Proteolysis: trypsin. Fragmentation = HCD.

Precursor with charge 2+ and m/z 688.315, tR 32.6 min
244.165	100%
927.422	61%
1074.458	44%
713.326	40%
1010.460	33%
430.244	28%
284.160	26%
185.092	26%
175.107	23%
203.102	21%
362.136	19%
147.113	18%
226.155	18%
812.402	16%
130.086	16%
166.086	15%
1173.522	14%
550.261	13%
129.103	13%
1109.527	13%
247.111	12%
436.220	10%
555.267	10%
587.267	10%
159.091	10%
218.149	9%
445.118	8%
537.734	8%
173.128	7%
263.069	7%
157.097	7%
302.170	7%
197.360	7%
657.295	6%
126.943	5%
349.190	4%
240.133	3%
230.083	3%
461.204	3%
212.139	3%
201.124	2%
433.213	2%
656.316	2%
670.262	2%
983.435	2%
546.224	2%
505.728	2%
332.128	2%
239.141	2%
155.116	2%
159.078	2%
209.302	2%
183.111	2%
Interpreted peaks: y1 = 147.113, y2 = 218.149, y3 = 349.190, y4 = 436.220, y5 = 550.261, y6 = 713.326, y7 = 812.402, y8 = 927.422, y9 = 1074.458, y9^2 = 537.734, y10 = 1173.522, y10^2 = 587.267, b2 = 203.102, b3 = 302.170, y1-H2O = 129.103, y1-NH3 = 130.086, y2-NH3 = 201.124, y9-CH4SO = 1010.460, y10-CH4SO = 1109.527, y10-CH4SO^2 = 555.267, b2-H2O = 185.092, b3-H2O = 284.160, b5-H2O = 546.224, a2 = 175.107, parent-CH4SO^2 = 656.316, internal-VM[Oxidation] = 247.111, internal-M[Oxidation]D = 263.069, internal-VM[Oxidation]D = 362.136, internal-VM[Oxidation]DV = 461.204
Proposed sequence: TTVM[Oxidation]DVYNSMAK - 99%
Mods: oxidation on M4; Formula: C57H94N14O21S2; Theoretical neutral mass: 1374.6159 Da; Matched intensity: 67%; Cleavages seen: 10 of 11; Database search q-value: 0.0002; Order not fixed by the main ion series: none